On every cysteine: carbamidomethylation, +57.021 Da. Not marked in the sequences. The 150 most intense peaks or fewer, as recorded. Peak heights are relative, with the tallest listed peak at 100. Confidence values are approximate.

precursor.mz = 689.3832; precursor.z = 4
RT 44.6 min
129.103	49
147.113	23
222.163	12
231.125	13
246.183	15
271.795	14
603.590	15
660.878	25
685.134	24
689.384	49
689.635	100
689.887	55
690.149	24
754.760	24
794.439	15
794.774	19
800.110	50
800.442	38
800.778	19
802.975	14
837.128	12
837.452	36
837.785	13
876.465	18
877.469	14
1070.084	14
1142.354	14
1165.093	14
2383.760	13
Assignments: y(1) 147.113 | y(2) 246.183 | y(8) 876.465 | y(12)²⁺ 660.878 | y(14)²⁺ 802.975 | y(21)³⁺ 800.110 | b(22)³⁺ 837.128 | y(1)-H2O 129.103 | prec-NH3⁴⁺ 685.134 | prec⁴⁺ 689.384 | prec⁴⁺ isotope 689.635 | prec⁴⁺ 2nd isotope 689.887 | y(21)³⁺ isotope 800.442 | y(21)³⁺ 2nd isotope 800.778 | y(8) isotope 877.469
Candidate: DLKHNIESNVKRSKTKSLTAEEVK, probability 90%
Elemental formula: C117H204N36O40
Error: +0.1 ppm
Intensity explained: 68%
Backbone bonds with an ion: 6 of 23
Order taken from the database: D1-K3, H4-V10, K11-R12, S13-K16, S17-E22

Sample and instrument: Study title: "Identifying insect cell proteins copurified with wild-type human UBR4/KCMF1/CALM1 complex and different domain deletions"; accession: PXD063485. The analysed material came from Trichoplusia ni. Experimental condition: strain: High Five cells; material: purified recombinant human UBR4/KCMF1/CALM1 complex with copurified insect proteins; extract: HisTrap affinity and size-exclusion purification. The proteins underwent Asp-N digestion. Instrument: Orbitrap Exploris 480; fragmentation: HCD.